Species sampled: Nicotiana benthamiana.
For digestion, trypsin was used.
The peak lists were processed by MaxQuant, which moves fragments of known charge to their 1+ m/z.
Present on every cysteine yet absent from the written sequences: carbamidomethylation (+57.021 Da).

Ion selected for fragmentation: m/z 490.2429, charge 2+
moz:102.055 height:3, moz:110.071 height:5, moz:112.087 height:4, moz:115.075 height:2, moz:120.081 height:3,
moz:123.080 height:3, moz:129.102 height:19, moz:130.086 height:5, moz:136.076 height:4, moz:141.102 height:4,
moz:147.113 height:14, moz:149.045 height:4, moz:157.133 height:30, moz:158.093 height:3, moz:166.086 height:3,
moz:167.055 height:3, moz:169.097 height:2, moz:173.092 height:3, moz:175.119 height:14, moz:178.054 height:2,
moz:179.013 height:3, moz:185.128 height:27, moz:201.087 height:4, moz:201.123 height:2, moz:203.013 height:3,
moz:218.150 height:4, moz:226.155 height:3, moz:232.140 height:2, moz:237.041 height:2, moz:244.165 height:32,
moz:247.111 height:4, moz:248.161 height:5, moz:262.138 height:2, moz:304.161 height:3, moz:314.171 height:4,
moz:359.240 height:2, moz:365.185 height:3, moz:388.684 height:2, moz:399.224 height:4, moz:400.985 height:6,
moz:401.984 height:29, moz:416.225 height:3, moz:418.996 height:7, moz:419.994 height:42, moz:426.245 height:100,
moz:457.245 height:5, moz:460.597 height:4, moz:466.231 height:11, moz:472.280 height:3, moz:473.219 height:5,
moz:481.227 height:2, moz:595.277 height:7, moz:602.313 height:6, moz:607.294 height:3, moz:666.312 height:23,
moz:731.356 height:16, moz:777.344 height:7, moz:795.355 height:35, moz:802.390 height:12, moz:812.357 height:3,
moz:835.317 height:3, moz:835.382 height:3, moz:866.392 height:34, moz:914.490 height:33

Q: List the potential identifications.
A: IAEAETM[Oxidation]AK
Certainty: 99%
Alternative assignments: n/a

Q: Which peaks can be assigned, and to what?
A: 147.11 -> y1, 218.15 -> y2, 365.19 -> y3, 466.23 -> y4, 595.28 -> y5, 666.31 -> y6, 795.36 -> y7, 866.39 -> y8, 185.13 -> b2, 314.17 -> b3, 129.10 -> y1-18, 130.09 -> y1-17, 201.12 -> y2-17, 602.31 -> y6-64, 731.36 -> y7-64, 777.34 -> y7-18, 802.39 -> y8-64, 157.13 -> a2, 102.06 -> imm. E

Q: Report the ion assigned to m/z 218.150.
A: m/z 218.150 is due to y2, that is, the last 2 residues (AK), charge 1+.